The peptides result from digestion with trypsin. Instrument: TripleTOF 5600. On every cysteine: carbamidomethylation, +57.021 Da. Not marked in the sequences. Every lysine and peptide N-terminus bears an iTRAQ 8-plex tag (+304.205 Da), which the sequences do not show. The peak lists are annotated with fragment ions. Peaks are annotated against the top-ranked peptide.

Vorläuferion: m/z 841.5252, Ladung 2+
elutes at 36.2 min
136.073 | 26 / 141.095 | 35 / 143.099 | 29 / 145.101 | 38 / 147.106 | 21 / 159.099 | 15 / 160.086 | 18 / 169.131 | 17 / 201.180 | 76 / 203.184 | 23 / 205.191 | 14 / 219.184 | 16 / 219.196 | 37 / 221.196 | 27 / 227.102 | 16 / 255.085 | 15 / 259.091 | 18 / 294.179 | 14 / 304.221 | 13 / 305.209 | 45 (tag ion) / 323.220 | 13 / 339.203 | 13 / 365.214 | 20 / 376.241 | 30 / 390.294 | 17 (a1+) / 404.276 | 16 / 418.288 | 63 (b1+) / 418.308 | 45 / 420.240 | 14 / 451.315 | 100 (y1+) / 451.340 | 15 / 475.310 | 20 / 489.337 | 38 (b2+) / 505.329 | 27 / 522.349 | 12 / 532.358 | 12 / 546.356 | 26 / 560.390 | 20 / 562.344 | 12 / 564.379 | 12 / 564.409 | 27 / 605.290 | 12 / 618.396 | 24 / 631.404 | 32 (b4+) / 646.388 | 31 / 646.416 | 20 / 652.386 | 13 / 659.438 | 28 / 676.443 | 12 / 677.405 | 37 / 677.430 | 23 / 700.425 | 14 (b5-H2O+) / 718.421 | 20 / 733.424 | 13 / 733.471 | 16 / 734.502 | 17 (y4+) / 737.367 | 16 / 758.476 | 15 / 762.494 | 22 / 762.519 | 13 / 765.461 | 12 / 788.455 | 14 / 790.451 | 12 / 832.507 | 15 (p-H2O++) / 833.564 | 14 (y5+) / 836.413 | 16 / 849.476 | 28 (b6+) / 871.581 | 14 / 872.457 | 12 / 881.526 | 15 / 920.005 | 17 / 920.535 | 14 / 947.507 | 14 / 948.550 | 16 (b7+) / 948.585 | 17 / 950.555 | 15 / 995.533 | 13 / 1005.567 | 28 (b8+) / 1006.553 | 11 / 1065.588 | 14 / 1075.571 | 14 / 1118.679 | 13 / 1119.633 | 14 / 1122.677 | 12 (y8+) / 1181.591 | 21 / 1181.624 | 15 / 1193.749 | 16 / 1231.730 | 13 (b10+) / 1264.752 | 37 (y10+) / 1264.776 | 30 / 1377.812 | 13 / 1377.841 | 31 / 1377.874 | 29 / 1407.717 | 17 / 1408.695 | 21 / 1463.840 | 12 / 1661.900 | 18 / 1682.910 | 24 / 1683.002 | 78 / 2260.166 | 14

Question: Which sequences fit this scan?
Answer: LAAASMVGILK
Confidence: 99%

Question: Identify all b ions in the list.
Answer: b1, b2, b4, b6, b7, b8 and b10.